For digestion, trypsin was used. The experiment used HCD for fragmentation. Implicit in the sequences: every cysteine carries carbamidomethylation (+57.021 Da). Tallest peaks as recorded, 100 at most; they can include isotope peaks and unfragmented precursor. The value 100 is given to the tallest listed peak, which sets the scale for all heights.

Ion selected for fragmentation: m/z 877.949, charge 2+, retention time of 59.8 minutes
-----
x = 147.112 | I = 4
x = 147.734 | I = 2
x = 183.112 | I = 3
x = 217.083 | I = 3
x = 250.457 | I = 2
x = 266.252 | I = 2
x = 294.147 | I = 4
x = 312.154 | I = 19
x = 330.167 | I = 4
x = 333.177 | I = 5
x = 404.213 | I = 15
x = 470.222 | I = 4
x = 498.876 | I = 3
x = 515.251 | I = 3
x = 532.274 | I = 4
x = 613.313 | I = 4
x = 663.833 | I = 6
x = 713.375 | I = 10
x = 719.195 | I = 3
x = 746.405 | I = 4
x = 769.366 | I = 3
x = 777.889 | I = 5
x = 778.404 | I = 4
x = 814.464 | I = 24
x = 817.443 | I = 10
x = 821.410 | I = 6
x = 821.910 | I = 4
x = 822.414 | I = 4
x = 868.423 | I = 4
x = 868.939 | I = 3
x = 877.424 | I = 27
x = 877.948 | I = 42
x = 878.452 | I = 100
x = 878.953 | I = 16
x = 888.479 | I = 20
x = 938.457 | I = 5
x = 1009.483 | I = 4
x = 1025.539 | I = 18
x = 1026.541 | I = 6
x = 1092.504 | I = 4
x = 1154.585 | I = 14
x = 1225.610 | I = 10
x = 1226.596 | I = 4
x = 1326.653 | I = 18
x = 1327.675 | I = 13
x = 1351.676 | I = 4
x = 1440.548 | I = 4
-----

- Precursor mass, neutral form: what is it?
  1753.883 Da, i.e. (m/z − 1.00728) × 2.

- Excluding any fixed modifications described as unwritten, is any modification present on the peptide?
  None.

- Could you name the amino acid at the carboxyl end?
  Residue: lysine (K).

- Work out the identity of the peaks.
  [(147.112, "y1"), (183.112, "b2-H2O"), (217.083, "internal SE"), (312.154, "b3-H2O"), (330.167, "b3"), (333.177, "y3"), (404.213, "y4"), (515.251, "y5-NH3"), (532.274, "y5"), (613.313, "y12^2"), (663.833, "y13^2"), (713.375, "y14^2"), (746.405, "y7"), (769.366, "y15-NH3^2"), (777.889, "y15^2"), (817.443, "y8"), (821.410, "y16^2"), (821.910, "y16^2 13C"), (822.414, "y16^2 13C2"), (868.939, "p-H2O^2"), (877.948, "p^2"), (888.479, "y9"), (938.457, "b9"), (1009.483, "b10"), (1025.539, "y10"), (1026.541, "y10 13C"), (1154.585, "y11"), (1225.610, "y12"), (1326.653, "y13"), (1351.676, "b13")]

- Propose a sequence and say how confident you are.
  ISEVTAEHAATLQAGEK (99%)